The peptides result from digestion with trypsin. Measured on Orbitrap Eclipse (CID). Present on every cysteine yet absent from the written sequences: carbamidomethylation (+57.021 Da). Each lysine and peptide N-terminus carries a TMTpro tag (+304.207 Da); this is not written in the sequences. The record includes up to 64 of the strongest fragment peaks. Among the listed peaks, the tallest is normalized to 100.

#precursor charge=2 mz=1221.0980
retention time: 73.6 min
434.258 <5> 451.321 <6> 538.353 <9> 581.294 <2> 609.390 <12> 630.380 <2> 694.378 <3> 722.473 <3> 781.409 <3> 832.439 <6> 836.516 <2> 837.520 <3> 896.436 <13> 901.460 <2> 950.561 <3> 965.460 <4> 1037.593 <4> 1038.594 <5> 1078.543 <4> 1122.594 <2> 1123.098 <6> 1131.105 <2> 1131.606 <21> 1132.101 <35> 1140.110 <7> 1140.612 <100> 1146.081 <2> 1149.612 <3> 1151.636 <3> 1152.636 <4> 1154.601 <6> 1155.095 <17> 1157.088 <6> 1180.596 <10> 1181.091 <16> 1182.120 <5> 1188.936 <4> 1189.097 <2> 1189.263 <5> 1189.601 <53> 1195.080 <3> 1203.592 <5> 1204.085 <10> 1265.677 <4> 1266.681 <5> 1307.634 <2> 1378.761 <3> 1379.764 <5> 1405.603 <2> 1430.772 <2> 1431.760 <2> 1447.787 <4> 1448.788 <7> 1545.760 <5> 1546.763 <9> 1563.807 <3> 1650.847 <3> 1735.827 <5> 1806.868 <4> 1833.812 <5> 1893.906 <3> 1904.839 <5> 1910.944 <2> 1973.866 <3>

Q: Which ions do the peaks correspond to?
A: y1 +K = 451.32, y2 +S = 538.35, y3 +A = 609.39, y4 +I = 722.47, y5 +N = 836.52, y6 +N = 950.56, y7 +S = 1037.59, y8 +N = 1151.64, y9 +N = 1265.68, y10 +L = 1378.76, y11 +S(ph) = 1545.76, b1 +E = 434.26, b2 +M(ox) = 581.29, b3 +L = 694.38, b4 +S = 781.41, b5 +D = 896.44, y11-H3PO4 = 1447.79, b3-CH4SO = 630.38, b5-CH4SO = 832.44, b6-H3PO4 = 965.46, b7-H3PO4 = 1078.54, b15-NH3 = 1973.87, p-CH4SO 2+ = 1189.10, y7 M+1 = 1038.59, y8 M+1 = 1152.64, y9 M+1 = 1266.68, y10 M+1 = 1379.76, y11-H3PO4 M+1 = 1448.79, y11 M+1 = 1546.76

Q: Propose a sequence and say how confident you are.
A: EM(ox)LSDS(ph)LNNSNNIASK
Reliability: 99%

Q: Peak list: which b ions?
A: b1, b2, b3, b4 and b5.